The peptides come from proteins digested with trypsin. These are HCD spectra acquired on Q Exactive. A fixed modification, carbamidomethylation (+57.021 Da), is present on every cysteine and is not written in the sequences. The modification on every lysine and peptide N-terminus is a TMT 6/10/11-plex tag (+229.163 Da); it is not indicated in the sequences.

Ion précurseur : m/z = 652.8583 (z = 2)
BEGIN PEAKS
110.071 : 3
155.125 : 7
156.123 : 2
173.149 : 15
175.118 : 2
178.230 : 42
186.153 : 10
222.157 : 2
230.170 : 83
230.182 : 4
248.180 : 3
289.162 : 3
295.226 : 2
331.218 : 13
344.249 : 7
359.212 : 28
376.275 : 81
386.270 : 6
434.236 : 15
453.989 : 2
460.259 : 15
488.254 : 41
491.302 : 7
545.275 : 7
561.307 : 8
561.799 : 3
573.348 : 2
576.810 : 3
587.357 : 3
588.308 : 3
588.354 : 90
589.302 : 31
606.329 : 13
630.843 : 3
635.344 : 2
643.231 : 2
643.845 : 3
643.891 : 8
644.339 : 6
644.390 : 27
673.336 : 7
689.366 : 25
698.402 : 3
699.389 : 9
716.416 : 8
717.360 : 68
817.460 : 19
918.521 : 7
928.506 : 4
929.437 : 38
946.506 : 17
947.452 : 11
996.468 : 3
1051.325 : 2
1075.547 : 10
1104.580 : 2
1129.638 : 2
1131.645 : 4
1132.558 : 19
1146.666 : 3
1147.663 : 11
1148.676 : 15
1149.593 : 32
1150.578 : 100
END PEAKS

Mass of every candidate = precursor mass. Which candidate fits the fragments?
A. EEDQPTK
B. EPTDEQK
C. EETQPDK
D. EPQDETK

C, i.e. EETQPDK. Matched ions (b and y): 6 for A, 4 for B, 11 for C and 4 for D.

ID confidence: 0.99
Peak identities: [(230.17, "cleaved tag"), (331.22, "a1"), (359.21, "b1"), (376.28, "y1"), (460.26, "a2"), (488.25, "b2"), (491.30, "y2"), (561.31, "a3"), (588.35, "y3"), (589.30, "b3"), (644.34, "prec-NH3²⁺"), (689.37, "a4"), (698.40, "y4-H2O"), (699.39, "y4-NH3"), (716.42, "y4"), (717.36, "b4"), (817.46, "y5"), (929.44, "b6"), (946.51, "y6")]